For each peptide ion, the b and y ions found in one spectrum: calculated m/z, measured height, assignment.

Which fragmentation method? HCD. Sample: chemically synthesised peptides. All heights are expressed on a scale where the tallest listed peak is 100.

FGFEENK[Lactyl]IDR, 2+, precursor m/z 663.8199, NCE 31
175.119 100 y1
205.097 49 b2
290.146 35 y2
352.166 18 b3
403.230 24 y3
481.208 3 b4
561.775 5 y8++
610.251 5 b5
717.389 31 y5
846.432 57 y6
975.474 50 y7
1122.543 21 y8
1179.564 34 y9

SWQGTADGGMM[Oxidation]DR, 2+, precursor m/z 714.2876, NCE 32
175.119 31 y1
274.119 100 b2
290.146 7 y2
341.636 2 y6++
402.177 12 b3
437.181 8 y3
459.199 10 b4
568.222 5 y4
577.732 4 y11++
625.243 6 y5
631.283 1 b6
682.265 60 y6
746.310 1 b7
797.292 34 y7
868.329 30 y8
969.376 18 y9
1026.398 82 y10
1138.429 10 b11
1154.457 22 y11
1253.456 1 b12

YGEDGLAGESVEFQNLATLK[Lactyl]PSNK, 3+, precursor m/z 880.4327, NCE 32
131.081 2 y2++
147.113 9 y1
221.092 9 b2
223.124 1 y4++
261.156 7 y2
348.188 10 y3
350.135 5 b3
379.724 5 y6++
445.241 100 y4
465.162 5 b4
465.766 2 y8++
522.183 1 b5
635.267 9 b6
645.357 28 y5
706.304 8 b7
758.441 11 y6
763.326 2 b8
859.488 30 y7
874.465 1 y15++
892.368 9 b9
930.525 39 y8
979.400 1 b10
1043.609 3 y9
1059.557 2 y19++
1078.469 3 b11
1098.029 3 b20++
1157.652 5 y10
1190.071 3 b22++
1207.511 13 b12
1285.711 1 y11
1354.580 3 b13
1432.779 2 y12
1709.765 1 b16

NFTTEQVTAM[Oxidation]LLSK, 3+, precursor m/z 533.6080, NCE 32
147.113 100 y1
262.119 54 b2
304.178 15 y5++
339.696 5 y6++
347.229 32 y3
363.166 24 b3
390.220 14 y7++
460.313 30 y4
593.257 13 b5
607.348 60 y5
678.385 62 y6
721.315 13 b6
779.433 64 y7
820.384 21 b7
878.502 25 y8
992.468 6 b9
1006.560 1 y9
1135.603 2 y10
1236.650 5 y11
1252.588 3 b11

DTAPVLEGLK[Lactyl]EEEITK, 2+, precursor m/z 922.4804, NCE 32
147.113 51 y1
217.082 34 b2
248.160 48 y2
288.119 23 b3
361.245 30 y3
385.172 46 b4
484.240 46 b5
490.287 20 y4
597.324 9 b6
619.330 27 y5
680.864 17 y11++
742.362 7 b13++
748.372 65 y6
778.924 66 y13++
783.388 3 b8
814.443 23 y14++
948.488 53 y7
1061.573 21 y8
1118.594 100 y9
1225.631 3 b11
1247.637 100 y10
1360.721 78 y11
1459.789 21 y12
1556.842 35 y13
1627.879 4 y14

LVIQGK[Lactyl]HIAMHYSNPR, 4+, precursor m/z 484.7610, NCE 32
175.119 55 y1
213.160 67 b2
237.127 3 y4++
272.172 100 y2
321.199 2 b8+++
326.244 5 b3
356.224 24 b6++
386.215 12 y3
387.188 13 y6++
409.201 5 y10+++
452.708 5 y7++
473.247 12 y4
488.227 2 y8++
544.769 7 y9++
575.295 38 y14+++
613.298 23 y10++
636.310 29 y5
741.867 40 y12++
773.369 7 y6
805.896 19 y13++
862.438 11 y14++
904.409 5 y7
975.447 12 y8
1032.620 4 b9
1225.589 3 y10

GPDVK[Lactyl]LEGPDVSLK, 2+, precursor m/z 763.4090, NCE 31
147.113 32 y1
260.197 10 y2
270.108 100 b3
347.229 30 y3
358.203 3 y7++
369.177 45 b4
446.297 20 y4
479.266 2 y9++
561.324 2 y5
569.293 25 b5
579.324 3 y10++
590.298 1 b11++
628.858 2 y11++
658.377 23 y6
682.377 7 b6
715.398 71 y7
734.898 3 y13++
811.420 14 b7
844.441 51 y8
868.441 3 b8
957.525 92 y9
1157.641 62 y10
1179.589 1 b11
1256.710 14 y11
1266.621 2 b12
1371.737 1 y12

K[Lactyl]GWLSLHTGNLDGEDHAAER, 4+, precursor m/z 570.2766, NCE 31
175.119 93 y1
258.145 60 b2
279.158 20 b4++
292.151 51 y5++
304.162 9 y2
349.664 28 y6++
375.199 34 y3
379.216 2 b6++
442.696 94 y8++
444.224 86 b3
446.236 71 y4
447.745 3 b7++
498.269 14 b8++
500.210 36 y9++
507.894 32 y14+++
556.752 3 y10++
557.308 8 b4
574.599 11 y16+++
583.295 18 y5
583.801 11 b10++
612.294 22 y17+++
613.773 8 y11++
640.343 2 b11++
642.284 57 y12++
674.321 37 y18+++
692.808 100 y13++
697.857 5 b12++
698.322 37 y6
761.337 54 y14++
817.880 12 y15++
827.364 1 y7
861.396 36 y16++
884.386 63 y8
917.938 30 y17++
995.531 7 b8
999.413 21 y9
1052.552 2 b9
1112.497 6 y10
1166.595 2 b10
1279.679 1 b11
1283.561 7 y12
1384.609 8 y13
1394.706 1 b12

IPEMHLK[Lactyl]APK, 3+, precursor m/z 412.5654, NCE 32
147.113 37 y1
211.144 4 b2
244.166 53 y2
258.163 3 y4++
315.203 21 y3
340.187 2 b3
383.235 4 y6++
448.755 23 y7++
513.276 22 y8++
515.319 20 y4
561.802 100 y9++
608.286 9 b5
628.403 20 y5
765.462 25 y6
896.502 30 y7
921.486 1 b7
1025.545 12 y8

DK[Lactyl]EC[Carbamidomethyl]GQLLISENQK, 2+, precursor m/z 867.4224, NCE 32
147.113 34 y1
275.171 7 y2
316.150 62 b2
389.214 32 y3
445.193 46 b3
518.257 15 y4
605.289 100 y5
718.373 41 y6
831.457 41 y7
944.541 16 y8
1016.472 1 b8
1072.600 7 y9
1129.621 17 y10

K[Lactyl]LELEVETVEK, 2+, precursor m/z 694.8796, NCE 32
147.113 96 y1
276.155 24 y2
314.207 89 b2
375.224 33 y3
443.250 78 b3
457.247 21 b7++
476.271 49 y4
538.280 7 y9++
556.334 9 b4
605.314 41 y5
685.377 1 b5
704.383 62 y6
833.425 52 y7
946.509 51 y8
1075.552 100 y9
1188.636 36 y10